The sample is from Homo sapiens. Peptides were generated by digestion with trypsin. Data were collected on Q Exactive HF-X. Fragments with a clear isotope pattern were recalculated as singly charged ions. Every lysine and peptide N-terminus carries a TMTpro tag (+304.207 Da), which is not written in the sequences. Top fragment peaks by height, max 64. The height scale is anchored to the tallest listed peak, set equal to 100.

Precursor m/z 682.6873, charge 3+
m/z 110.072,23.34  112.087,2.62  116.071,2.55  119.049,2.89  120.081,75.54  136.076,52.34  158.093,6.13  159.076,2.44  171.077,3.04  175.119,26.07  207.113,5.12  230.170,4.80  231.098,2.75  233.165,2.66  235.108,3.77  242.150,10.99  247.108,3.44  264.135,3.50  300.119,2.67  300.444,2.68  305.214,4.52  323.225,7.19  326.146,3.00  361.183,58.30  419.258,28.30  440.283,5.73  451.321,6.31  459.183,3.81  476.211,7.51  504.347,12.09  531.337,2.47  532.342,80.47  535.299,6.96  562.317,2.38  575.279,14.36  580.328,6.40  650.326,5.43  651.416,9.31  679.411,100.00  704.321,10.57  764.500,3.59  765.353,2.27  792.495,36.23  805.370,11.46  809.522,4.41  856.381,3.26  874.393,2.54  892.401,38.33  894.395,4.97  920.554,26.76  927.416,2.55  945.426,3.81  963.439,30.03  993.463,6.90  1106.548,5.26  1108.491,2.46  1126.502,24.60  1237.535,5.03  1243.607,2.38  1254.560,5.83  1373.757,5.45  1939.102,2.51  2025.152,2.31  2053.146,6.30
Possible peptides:
  NIFLQYASTEVDGER 0.99
Error: +0.5 ppm
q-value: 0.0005
From protein: Electrogenic aspartate/glutamate antiporter SLC25A12, mitochondrial (SLC25A12, O75746)
Taxon: Homo sapiens
Annotation:
ion	m/z
b3	679.411
b2	532.342
imm F	120.081
y3	361.183
imm Y	136.076
y8	892.401
b4	792.495
y9	963.439
b1	419.258
b5	920.554
y1	175.119
y10	1126.502
y5	575.279
a2	504.347
y7	805.370
int(LQ)	242.150
y6	704.321
a3	651.416
y4	476.211
y1-NH3	158.093
y11	1254.560
int(YA-CO)	207.113
y11-NH3	1237.535
intact tag	305.214
y4-NH3	459.183
y9-H2O	945.426
int(YA)	235.108
a4	764.500
int(TE)	231.098
imm R-NH3	112.087
y8-H2O	874.393
y10-H2O	1108.491
int(AS)	159.076